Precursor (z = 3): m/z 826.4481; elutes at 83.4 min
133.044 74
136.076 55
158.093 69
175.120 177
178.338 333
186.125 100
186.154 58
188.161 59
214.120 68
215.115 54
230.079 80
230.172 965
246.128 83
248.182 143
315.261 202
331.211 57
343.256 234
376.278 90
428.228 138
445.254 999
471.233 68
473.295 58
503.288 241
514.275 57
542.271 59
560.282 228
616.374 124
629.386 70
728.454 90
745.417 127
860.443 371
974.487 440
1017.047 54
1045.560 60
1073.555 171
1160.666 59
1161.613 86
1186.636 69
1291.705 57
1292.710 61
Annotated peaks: {"175.120": "y1", "331.211": "y3", "445.254": "y4", "560.282": "y5", "1160.666": "y9", "1291.705": "y10", "343.256": "b1", "503.288": "b2", "616.374": "b3", "745.417": "b4", "860.443": "b5", "974.487": "b6", "1073.555": "b7", "1186.636": "b8", "1017.047": "b14^2+", "158.093": "y1-NH3", "215.115": "y2-NH3", "428.228": "y4-NH3", "315.261": "a1", "1045.560": "a7", "186.125": "int. NV-CO", "214.120": "int. NV", "230.079": "int. DN", "473.295": "int. K[TMT6plex]N[Deamidated]", "629.386": "int. GVK[TMT6plex]N[Deamidated]", "133.044": "immonium C(cam)", "230.172": "intact tag", "1292.710": "y10 isotope"}
ID: [TMT6plex]-IC[Carbamidomethyl]LEDNVLMSGVK[TMT6plex]N[Deamidated]NVGR
Certainty: confident, 98%
Alternatives: none found
Calculated mass: 2476.3184 Da; Share of listed intensity explained: 82%; Bonds covered: 13 of 17; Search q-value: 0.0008; Precursor neutral mass: 2476.322 Da; Order taken from the database: S10-K13, V16-G17

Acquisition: Species in the dataset: Homo sapiens and Rattus norvegicus. The digest was prepared with trypsin. Spectra were acquired by HCD fragmentation; the instrument was Orbitrap Fusion Lumos.